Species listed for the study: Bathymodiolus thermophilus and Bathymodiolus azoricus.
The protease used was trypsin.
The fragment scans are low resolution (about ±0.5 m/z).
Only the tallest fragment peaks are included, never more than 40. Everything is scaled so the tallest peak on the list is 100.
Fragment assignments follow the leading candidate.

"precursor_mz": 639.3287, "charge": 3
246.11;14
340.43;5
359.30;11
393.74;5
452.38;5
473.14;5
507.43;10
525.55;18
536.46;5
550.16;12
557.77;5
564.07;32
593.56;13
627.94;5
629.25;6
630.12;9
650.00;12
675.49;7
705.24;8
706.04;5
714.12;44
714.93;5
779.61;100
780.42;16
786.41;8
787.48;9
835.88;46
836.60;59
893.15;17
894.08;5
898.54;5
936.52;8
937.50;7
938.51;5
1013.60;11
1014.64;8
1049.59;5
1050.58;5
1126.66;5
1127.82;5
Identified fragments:
- y7, 786.41
- y7^2+, 393.74
- y10^2+, 536.46
- y11^2+, 593.56
- y13^2+, 714.12
- y14^2+, 779.61
- y15^2+, 835.88
- y16^2+, 893.15
- b2, 246.11
- b3, 359.30
- b4-17, 473.14
- y12^2+ or b12^2+, 650.00
Possible identities:
1. MNIMQLNTLAPAEGEKR (confidence 0.99)
Calculated monoisotopic mass: 1914.9656 Da
Explained intensity: 49%
Bonds covered: 7 of 16
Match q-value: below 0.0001
Neutral mass: 1914.964 Da